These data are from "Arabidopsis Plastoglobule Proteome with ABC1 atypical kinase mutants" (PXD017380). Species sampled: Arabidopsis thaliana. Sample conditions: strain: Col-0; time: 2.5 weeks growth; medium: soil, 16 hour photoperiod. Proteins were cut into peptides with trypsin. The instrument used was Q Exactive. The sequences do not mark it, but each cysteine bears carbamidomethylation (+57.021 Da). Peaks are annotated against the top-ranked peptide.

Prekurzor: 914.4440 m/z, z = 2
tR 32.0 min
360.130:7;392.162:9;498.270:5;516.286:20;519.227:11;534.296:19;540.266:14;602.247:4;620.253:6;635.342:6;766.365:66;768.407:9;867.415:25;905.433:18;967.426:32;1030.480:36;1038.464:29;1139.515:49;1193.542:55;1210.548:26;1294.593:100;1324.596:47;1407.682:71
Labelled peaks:
ion	m/z
y4	540.27
y6 +PE	766.37
y7 +T	867.42
y8 +Y	1030.48
y9 +Y	1193.54
y10 +T	1294.59
y11 +L	1407.68
b4	534.30
b5 +T	635.34
b4-H2O	516.29
prec-H2O 2+	905.43
Proposed peptide: EYKLTYYTPEYETK
Match confidence: firm, 99%
Formula: C86H122N16O28 | Precursor error: +6.6 ppm | Bond coverage: 7 of 13 | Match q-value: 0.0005 | Neutral mass: 1826.873 Da | Stretches of unproven order: E1-K3, P9-E10, Y11-K14